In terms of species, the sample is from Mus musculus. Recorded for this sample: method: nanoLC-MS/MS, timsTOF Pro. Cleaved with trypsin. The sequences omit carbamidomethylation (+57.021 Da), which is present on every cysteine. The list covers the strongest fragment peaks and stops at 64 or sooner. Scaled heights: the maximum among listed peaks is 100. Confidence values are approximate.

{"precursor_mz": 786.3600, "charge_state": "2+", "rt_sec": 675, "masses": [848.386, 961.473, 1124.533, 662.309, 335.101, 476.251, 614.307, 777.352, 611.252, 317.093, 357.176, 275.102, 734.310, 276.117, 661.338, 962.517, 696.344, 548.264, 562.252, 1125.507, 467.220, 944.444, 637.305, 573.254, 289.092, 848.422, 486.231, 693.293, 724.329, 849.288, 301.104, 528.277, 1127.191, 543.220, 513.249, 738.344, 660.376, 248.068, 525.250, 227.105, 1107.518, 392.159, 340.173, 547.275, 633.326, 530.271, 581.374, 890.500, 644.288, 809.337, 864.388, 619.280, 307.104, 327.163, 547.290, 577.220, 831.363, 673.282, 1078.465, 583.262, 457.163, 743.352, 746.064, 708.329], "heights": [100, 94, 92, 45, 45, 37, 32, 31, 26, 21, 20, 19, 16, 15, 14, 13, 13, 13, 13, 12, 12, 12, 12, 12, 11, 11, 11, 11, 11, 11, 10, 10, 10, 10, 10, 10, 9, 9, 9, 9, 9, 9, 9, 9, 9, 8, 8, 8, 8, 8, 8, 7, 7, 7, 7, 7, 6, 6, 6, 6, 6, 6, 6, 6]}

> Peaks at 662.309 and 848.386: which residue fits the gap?
The distance between the peaks is 186.077, which fits the residue mass of tryptophan (W), 186.079.

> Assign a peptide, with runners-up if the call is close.
SSCIYLWDANTNK
P(correct): 0.99

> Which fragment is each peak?
848.386 is y(7), 961.473 is y(8), 1124.533 is y(9), 662.309 is y(6), 335.101 is b(3), 476.251 is y(4), 777.352 is parent-H2O++, 611.252 is b(5), 317.093 is b(3)-H2O, 944.444 is y(8)-NH3, 486.231 is int(LWDA), 724.329 is b(6), 248.068 is int(SC), 1107.518 is y(9)-NH3, 307.104 is a(3), 547.290 is y(5), 831.363 is y(7)-NH3, 1078.465 is b(9)-H2O

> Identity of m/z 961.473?
m/z 961.473 is y(8): the last 8 residues (LWDANTNK), charge 1+.